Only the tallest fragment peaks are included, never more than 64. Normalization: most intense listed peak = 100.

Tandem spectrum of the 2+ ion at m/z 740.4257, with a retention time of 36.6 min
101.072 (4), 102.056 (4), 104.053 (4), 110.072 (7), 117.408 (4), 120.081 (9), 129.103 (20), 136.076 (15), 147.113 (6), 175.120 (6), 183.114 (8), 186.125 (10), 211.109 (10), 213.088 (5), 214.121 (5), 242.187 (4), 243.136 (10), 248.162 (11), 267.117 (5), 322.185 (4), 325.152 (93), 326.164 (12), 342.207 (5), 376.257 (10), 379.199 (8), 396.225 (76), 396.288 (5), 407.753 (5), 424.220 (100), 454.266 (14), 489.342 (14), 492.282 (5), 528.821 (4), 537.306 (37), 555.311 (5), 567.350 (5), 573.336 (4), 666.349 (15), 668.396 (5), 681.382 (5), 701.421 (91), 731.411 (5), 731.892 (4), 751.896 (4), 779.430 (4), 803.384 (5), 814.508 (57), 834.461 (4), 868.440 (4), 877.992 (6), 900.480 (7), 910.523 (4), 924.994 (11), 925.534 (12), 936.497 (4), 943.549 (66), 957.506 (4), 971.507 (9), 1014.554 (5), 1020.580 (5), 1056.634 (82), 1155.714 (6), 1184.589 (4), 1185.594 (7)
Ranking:
#1 (-17.03)-QVNVLELPDLKTK, 0.99
PTMs: cyclisation to pyroglutamate on the N-terminus; Elemental formula: C67H114N16O21; Explained intensity: 80%; Backbone bonds with an ion: 10 of 12; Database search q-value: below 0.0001; Neutral mass: 1478.837 Da
Labelled peaks: {"y1": 147.11, "y2": 248.16, "y3": 376.26, "y4": 489.34, "y6": 701.42, "y7": 814.51, "y7^2+": 407.75, "y8": 943.55, "y9": 1056.63, "y9^2+": 528.82, "y10": 1155.71, "b2": 211.11, "b3": 325.15, "b4": 424.22, "b5": 537.31, "b6": 666.35, "b7": 779.43, "y1-18": 129.10, "y6-18^2+": 342.21, "y8-18": 925.53, "a2": 183.11, "a4": 396.23, "internal VN-28": 186.13, "internal PD": 213.09, "internal VN": 214.12, "internal LK": 242.19, "internal LE": 243.14, "internal PDLK": 454.27, "Imm-Q": 101.07, "Imm-E": 102.06}

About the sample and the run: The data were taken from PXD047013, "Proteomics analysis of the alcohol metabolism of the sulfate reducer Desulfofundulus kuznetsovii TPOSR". The sample originates from Desulfofundulus sp. TPOSR. Experimental condition: strain: TPOSR (DSM 110707); genome: GCF_011393055.1; material: cells; treatment: lactate (20 mM) as electron donor; time: mid-exponential phase. Proteins were subjected to digestion with trypsin. Tandem mass spectra were obtained on Orbitrap Exploris 480 by means of HCD fragmentation.